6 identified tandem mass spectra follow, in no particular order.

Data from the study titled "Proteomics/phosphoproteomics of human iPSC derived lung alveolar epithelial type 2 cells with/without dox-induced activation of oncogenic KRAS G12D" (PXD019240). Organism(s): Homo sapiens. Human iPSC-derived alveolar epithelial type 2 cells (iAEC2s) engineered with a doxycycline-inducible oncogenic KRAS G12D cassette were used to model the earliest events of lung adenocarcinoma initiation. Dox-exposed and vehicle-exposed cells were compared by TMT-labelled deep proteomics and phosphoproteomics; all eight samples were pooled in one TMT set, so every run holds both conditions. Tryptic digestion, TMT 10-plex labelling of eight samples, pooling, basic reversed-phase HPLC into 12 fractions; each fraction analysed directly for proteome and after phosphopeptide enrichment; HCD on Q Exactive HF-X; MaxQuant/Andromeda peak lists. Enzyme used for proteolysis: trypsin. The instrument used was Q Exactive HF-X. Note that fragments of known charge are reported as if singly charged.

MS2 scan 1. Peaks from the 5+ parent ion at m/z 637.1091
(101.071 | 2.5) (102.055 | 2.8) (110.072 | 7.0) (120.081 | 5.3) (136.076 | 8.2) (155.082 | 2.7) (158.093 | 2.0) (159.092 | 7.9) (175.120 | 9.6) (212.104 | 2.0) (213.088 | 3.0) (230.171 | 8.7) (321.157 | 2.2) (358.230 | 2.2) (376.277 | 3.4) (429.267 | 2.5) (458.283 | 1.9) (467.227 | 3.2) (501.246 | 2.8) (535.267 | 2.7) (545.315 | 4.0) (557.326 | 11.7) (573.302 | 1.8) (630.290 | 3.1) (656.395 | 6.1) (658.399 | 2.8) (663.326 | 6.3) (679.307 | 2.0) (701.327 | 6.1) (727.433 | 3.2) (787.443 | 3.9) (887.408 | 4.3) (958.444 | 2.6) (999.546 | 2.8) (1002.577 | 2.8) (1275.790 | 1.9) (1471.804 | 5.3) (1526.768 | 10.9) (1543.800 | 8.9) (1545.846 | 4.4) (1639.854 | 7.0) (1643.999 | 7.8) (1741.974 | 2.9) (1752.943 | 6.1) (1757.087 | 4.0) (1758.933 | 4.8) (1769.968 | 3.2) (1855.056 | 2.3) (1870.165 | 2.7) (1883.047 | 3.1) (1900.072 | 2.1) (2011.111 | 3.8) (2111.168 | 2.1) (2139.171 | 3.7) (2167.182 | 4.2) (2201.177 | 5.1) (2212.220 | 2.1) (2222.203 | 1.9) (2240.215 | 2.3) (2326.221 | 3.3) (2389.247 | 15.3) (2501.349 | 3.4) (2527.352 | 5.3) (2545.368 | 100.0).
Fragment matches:
m/z 175.120: y1
m/z 501.246: y3
m/z 630.290: y4
m/z 701.327: y5
m/z 887.408: y6
m/z 958.444: y7
m/z 358.230: b1
m/z 429.267: b2
m/z 557.326: b3
m/z 656.395: b4
m/z 727.433: b5
m/z 999.546: b9
m/z 158.093: y1-NH3
m/z 321.157: y2-NH3
m/z 212.104: GGP internal
m/z 467.227: PPGSQ internal
m/z 101.071: immonium Q
m/z 102.055: immonium E
m/z 136.076: immonium Y
m/z 159.092: immonium W
m/z 230.171: whole tag
Candidates, best first:
1) [TMT6plex]-QAQVATGGGPGAPPGSQPDYSAAWAEYYR (90%)
Source protein: Far upstream element-binding protein 2 (KHSRP, Q92945)

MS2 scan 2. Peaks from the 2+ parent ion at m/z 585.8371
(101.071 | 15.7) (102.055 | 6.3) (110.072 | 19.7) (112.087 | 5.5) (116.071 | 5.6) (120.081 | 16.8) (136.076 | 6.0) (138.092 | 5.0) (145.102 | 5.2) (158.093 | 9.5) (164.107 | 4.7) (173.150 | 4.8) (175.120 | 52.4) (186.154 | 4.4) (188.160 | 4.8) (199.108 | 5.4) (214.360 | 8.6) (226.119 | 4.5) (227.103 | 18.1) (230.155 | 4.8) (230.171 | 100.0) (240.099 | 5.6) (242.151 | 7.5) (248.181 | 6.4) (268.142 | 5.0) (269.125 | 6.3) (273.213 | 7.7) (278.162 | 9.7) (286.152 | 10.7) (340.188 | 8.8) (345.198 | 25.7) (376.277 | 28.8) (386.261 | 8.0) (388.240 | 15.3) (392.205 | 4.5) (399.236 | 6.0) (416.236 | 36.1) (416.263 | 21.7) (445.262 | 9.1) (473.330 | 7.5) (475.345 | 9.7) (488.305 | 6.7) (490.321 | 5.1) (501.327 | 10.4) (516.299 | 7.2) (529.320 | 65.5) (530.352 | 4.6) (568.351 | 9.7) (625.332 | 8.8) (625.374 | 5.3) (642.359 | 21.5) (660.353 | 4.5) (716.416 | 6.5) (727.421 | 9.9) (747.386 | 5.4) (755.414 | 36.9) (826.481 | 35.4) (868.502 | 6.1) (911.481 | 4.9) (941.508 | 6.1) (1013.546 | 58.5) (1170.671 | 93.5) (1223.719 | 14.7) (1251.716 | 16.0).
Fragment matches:
m/z 175.120: y1
m/z 416.263: y3
m/z 642.359: y5
m/z 826.481: y7
m/z 345.198: b1
m/z 416.236: b2
m/z 529.320: b3
m/z 755.414: b5
m/z 868.502: b6
m/z 158.093: y1-NH3
m/z 286.152: y2-NH3
m/z 399.236: y3-NH3
m/z 625.332: y5-NH3
m/z 388.240: a2
m/z 501.327: a3
m/z 727.421: a5
m/z 1170.671: precursor
m/z 340.188: LPE internal
m/z 101.071: immonium Q
m/z 102.055: immonium E
m/z 112.087: immonium R-NH3
m/z 230.171: whole tag
Candidates, best first:
1) [TMT6plex]-DALPELQR (95%)
Source protein: Tight junction-associated protein 1 (TJAP1, Q5JTD0)

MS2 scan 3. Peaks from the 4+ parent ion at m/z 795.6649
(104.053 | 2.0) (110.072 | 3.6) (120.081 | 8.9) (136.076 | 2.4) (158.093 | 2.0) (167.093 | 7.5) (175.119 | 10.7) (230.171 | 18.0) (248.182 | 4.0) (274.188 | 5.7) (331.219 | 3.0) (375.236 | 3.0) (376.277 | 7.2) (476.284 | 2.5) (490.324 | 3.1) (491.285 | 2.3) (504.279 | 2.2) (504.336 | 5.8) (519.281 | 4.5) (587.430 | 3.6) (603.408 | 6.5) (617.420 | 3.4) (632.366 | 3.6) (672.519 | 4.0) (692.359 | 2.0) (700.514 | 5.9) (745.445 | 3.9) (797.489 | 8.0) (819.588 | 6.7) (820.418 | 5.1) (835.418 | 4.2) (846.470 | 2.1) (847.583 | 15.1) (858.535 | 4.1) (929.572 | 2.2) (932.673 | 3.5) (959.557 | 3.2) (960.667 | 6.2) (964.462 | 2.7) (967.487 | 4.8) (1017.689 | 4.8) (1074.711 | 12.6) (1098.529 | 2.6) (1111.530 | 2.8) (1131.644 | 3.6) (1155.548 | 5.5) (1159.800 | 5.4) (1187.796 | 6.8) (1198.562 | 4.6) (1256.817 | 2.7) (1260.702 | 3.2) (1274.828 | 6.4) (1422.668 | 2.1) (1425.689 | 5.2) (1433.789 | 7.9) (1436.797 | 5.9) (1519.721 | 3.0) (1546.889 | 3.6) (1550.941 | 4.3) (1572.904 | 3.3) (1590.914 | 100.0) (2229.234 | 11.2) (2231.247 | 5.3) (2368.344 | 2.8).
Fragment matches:
m/z 376.277: y1
m/z 504.336: y2
m/z 617.420: y3
m/z 1131.644: y8
m/z 491.285: b2
m/z 692.359: b4
m/z 820.418: b5
m/z 967.487: b6
m/z 1098.529: b7
m/z 1155.548: b8
m/z 104.053: immonium M
m/z 120.081: immonium F
m/z 230.171: whole tag
Candidates, best first:
1) [TMT6plex]-FNNSQFMGPPVASQGGSLPASMQLQK[TMT6plex] (90%)
Source protein: Cbp/p300-interacting transactivator 2 (CITED2, Q99967)

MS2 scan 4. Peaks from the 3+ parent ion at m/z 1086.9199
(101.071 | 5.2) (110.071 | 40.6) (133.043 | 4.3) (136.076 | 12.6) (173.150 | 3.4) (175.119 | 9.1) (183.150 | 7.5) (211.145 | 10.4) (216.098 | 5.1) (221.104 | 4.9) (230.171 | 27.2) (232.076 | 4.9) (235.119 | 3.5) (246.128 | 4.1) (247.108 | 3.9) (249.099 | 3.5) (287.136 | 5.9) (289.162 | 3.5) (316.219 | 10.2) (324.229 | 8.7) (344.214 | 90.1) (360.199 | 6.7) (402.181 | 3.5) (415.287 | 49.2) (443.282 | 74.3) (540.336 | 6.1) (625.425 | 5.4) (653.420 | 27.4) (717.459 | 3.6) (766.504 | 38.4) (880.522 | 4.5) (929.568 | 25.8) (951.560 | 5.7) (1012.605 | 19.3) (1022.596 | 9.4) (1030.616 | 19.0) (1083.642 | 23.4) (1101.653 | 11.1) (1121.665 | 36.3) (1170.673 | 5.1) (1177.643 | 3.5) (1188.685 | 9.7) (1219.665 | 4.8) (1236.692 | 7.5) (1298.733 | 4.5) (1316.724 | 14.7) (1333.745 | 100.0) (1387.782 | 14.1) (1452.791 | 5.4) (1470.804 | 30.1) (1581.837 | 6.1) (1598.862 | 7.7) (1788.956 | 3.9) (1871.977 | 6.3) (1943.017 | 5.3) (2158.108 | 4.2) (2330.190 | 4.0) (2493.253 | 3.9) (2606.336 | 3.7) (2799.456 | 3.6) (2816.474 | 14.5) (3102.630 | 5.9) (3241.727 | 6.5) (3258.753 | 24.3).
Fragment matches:
m/z 175.119: y1
m/z 289.162: y2
m/z 360.199: y3
m/z 717.459: y4
m/z 880.522: y5
m/z 951.560: y6
m/z 1022.596: y7
m/z 1121.665: y8
m/z 1236.692: y9
m/z 1333.745: y10
m/z 1470.804: y11
m/z 1598.862: y12
m/z 1871.977: y14
m/z 1943.017: y15
m/z 2158.108: y17
m/z 2330.190: y19
m/z 2493.253: y20
m/z 2606.336: y21
m/z 2816.474: y23
m/z 344.214: b1
m/z 443.282: b2
m/z 540.336: b3
m/z 653.420: b4
m/z 766.504: b5
m/z 929.568: b6
m/z 1030.616: b7
m/z 1101.653: b8
m/z 1188.685: b9
m/z 1387.782: b11
m/z 1788.956: b14
m/z 1219.665: y9-NH3
m/z 1452.791: y11-H2O
m/z 1581.837: y12-NH3
m/z 2799.456: y23-NH3
m/z 1012.605: b7-H2O
m/z 1083.642: b8-H2O
m/z 1170.673: b9-H2O
m/z 1298.733: b10-H2O
m/z 316.219: a1
m/z 415.287: a2
m/z 625.425: a4
m/z 3258.753: precursor
m/z 183.150: PI-CO internal
m/z 211.145: PI internal
m/z 216.098: SQ internal
m/z 232.076: AC[Carbamidomethyl] internal
m/z 235.119: HP internal
m/z 287.136: ASQ internal
m/z 324.229: PIL internal
m/z 402.181: C[Carbamidomethyl]LQ internal
m/z 101.071: immonium Q
m/z 110.071: immonium H
m/z 133.043: immonium C(cam)
m/z 136.076: immonium Y
m/z 230.171: whole tag
Candidates, best first:
1) [TMT6plex]-NVPILYTASQAC[Carbamidomethyl]LQHPDVAAYK[TMT6plex]ANR (99%)
Source protein: Catenin alpha-1 (CTNNA1, P35221)

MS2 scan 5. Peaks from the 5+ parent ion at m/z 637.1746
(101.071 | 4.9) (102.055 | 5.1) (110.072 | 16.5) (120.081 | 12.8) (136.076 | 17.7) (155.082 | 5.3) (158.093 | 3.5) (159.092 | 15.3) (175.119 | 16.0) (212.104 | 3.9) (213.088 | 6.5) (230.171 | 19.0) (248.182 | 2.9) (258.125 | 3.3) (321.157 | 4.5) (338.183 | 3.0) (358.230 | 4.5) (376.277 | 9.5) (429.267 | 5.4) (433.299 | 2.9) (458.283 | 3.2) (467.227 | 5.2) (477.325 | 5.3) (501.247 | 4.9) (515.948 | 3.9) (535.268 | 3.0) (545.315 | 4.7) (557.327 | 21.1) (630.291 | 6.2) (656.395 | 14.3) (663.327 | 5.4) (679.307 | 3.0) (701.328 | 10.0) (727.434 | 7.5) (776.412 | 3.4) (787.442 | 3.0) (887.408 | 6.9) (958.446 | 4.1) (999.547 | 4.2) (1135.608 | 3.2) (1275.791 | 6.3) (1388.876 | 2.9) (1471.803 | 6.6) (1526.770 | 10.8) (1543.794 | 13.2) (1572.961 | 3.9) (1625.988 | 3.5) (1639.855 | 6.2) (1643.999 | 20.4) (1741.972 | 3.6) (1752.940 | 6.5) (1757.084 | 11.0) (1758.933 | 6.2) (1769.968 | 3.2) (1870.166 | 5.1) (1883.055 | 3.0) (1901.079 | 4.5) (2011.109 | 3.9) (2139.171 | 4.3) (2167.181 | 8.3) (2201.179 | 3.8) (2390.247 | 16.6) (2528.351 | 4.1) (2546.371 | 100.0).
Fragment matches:
m/z 376.277: y1
m/z 477.325: y2
m/z 1275.791: b5
m/z 1388.876: b6
m/z 1572.961: b8
m/z 1643.999: b9
m/z 1757.084: b10
m/z 1870.166: b11
m/z 1625.988: b9-H2O
m/z 101.071: immonium Q
m/z 102.055: immonium E
m/z 120.081: immonium F
m/z 230.171: whole tag
Candidates, best first:
1) [TMT6plex]-K[TMT6plex]K[TMT6plex]ESDLPSAILQTSGVSEFTK[TMT6plex] (90%)
Source protein: Cell division cycle 5-like protein (CDC5L, Q99459)

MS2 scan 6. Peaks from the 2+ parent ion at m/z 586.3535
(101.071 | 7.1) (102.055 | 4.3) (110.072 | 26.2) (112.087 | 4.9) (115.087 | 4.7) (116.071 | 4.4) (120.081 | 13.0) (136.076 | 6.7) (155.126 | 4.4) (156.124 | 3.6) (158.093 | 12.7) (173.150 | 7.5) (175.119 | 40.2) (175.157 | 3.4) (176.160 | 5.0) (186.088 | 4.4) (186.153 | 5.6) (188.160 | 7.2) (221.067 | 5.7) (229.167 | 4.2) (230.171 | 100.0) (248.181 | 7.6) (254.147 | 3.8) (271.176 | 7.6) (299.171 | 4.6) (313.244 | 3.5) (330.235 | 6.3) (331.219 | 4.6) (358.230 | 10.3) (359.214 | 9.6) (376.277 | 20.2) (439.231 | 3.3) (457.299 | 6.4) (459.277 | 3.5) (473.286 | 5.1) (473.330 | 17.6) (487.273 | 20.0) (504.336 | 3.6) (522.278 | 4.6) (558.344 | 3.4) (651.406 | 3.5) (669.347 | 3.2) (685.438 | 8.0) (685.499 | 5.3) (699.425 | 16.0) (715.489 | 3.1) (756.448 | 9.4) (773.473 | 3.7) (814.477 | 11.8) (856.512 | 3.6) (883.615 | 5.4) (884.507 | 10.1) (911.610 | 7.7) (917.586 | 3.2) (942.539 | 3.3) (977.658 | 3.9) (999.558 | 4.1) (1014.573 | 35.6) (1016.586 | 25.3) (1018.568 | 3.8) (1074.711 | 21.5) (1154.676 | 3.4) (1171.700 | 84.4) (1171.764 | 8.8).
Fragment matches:
m/z 175.119: y1
m/z 473.286: y4
m/z 685.438: y6
m/z 814.477: y7
m/z 358.230: b1
m/z 487.273: b2
m/z 699.425: b4
m/z 756.448: b5
m/z 884.507: b6
m/z 158.093: y1-NH3
m/z 271.176: y2-NH3
m/z 330.235: a1
m/z 459.277: a2
m/z 558.344: a3
m/z 856.512: a6
m/z 1171.700: precursor
m/z 299.171: LGQ internal
m/z 101.071: immonium Q
m/z 102.055: immonium E
m/z 112.087: immonium R-NH3
m/z 230.171: whole tag
Candidates, best first:
1) [TMT6plex]-QEVLGQLR (98%)
Source protein: E3 ubiquitin-protein ligase TRIM56 (TRIM56, Q9BRZ2)